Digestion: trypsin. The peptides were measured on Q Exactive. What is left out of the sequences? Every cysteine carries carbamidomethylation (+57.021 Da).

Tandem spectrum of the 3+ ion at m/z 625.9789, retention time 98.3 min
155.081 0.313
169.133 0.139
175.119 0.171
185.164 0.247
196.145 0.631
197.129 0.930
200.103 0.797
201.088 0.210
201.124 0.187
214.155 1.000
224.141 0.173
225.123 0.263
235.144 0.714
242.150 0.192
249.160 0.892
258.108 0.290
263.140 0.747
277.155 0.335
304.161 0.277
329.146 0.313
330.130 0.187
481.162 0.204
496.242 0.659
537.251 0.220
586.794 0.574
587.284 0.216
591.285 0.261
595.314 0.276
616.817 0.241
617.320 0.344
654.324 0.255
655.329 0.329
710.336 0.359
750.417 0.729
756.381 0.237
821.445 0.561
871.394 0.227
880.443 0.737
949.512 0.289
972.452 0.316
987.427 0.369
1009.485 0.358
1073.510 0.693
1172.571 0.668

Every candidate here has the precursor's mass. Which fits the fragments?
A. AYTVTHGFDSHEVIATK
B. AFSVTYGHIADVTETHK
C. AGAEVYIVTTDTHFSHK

C, AGAEVYIVTTDTHFSHK.

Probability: 99%
Fragment ions: 200.103 [b(3)], 258.108 [internal GAE], 329.146 [b(4)], 537.251 [y(9) 2+], 586.794 [y(10) 2+], 591.285 [b(6)], 655.329 [y(5)], 756.381 [y(6)], 871.394 [y(7)], 972.452 [y(8)], 1073.510 [y(9)], 1172.571 [y(10)]